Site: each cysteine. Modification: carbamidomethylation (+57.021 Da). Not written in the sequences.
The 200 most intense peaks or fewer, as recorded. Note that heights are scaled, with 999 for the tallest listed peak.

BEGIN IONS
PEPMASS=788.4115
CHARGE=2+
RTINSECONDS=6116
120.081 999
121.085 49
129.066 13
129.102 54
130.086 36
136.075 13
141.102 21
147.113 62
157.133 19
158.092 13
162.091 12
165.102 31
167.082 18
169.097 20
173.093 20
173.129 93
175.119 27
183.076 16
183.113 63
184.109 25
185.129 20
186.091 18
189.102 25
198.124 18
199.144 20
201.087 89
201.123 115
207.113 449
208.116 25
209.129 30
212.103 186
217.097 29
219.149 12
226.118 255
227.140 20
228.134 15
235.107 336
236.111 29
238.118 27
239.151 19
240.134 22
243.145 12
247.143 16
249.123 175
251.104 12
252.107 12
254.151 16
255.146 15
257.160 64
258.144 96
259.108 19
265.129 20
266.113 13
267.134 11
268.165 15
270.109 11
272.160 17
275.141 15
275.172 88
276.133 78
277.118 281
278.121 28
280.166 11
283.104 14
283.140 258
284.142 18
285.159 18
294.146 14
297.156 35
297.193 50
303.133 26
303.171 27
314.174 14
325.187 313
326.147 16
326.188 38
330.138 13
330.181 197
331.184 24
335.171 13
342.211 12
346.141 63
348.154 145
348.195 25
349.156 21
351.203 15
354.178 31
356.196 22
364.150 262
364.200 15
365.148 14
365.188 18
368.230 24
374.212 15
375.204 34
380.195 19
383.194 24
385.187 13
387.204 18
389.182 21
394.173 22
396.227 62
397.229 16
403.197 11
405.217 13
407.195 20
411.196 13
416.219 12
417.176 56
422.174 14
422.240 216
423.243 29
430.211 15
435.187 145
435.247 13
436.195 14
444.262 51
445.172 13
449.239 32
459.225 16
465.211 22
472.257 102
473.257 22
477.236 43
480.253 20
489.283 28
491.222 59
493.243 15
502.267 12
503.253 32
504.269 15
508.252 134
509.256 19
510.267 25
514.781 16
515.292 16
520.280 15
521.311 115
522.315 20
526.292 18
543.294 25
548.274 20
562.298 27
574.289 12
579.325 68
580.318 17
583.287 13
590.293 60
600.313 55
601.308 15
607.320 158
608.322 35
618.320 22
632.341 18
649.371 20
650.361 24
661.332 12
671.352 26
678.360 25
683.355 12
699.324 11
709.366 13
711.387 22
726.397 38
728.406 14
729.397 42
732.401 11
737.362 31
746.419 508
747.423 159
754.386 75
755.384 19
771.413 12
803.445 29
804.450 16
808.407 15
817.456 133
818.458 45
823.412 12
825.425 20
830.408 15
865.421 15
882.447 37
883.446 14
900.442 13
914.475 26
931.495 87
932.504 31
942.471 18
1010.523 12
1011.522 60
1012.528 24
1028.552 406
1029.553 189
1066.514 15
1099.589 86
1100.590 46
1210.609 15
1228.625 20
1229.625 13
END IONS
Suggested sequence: ISFEAPNAPQVFQK
Probability correct: 99%
Modifications: none | Precursor error: -0.5 ppm | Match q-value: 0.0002 | Protein: Protein-export protein SecB (secB, B4F139) | Residues: 21-34 | Taxon: Proteus mirabilis | Neutral mass: 1574.808 Da | Peptide ends: one end was not made by the enzyme
Ions assigned: immonium F (120.081), immonium F isotope (121.085), y1-18 (129.102), y1-17 (130.086), int AP-28 (141.102), y1 (147.113), int AP (169.097), int EA-28 (173.093), a2 (173.129), int EA-18 (183.076), b2-18 (183.113), int PN-28 (184.109), int PQ-28 (198.124), int EA (201.087), b2 (201.123), int SF-28 (207.113), int SF-28 isotope (208.116), int PN (212.103), int SF-18 (217.097), int VF-28 (219.149), int PQ (226.118), int QV (228.134), int SF (235.107), int SF isotope (236.111), int VF (247.143), int FE-28 (249.123), y2-18 (257.160), y2-17 (258.144), int FE-18 (259.108), y2 (275.172), int FQ (276.133), int FE (277.118), int FE isotope (278.121), int APN (283.140), int APN isotope (284.142), int APQ (297.156), int PQV (325.187), int PQV isotope (326.188), b3-18 (330.181), b3-18 isotope (331.184), int SFE-18 (346.141), int FEA (348.154), b3 (348.195), int FEA isotope (349.156), int APNA (354.178), int SFE (364.150), int QVF (375.204), int PNAP (380.195), int APQV (396.227), int APQV isotope (397.229), y3-17 (405.217), int NAPQ (411.196), y3 (422.240), y3 isotope (423.243), int SFEA (435.187), a4 (449.239), b4-18 (459.225), int PQVF (472.257), int PQVF isotope (473.257), b4 (477.236), int PNAPQ (508.252), int PNAPQ isotope (509.256), y9^2+ (514.781), a5 (520.280), y4 (521.311), y4 isotope (522.315), b5 (548.274), int PQVFQ (600.313), int PNAPQV (607.320), int PNAPQV isotope (608.322), y5-17 (632.341), y5 (649.371), y6-17 (729.397), y6 (746.419), y6 isotope (747.423), y7 (817.456), y7 isotope (818.458), b8 (830.408), y8-17 (914.475), y8 (931.495), y8 isotope (932.504), y9-17 (1011.522), y9-17 isotope (1012.528), y9 (1028.552), y9 isotope (1029.553), y10 (1099.589), y10 isotope (1100.590), y11-18 (1210.609), y11 (1228.625), y11 isotope (1229.625)

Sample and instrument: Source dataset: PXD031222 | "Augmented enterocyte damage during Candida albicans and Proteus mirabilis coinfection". The study's record names Candida albicans and Proteus mirabilis HI4320. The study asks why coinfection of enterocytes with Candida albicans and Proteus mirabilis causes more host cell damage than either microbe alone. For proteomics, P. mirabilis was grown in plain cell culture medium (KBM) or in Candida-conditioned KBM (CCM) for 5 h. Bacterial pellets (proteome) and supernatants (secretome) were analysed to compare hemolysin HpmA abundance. The sample: strain: HI4320; medium: KBM cell culture medium; treatment: none (unconditioned medium); time: 5 h. Protease used: trypsin. MS/MS acquired on Q Exactive HF.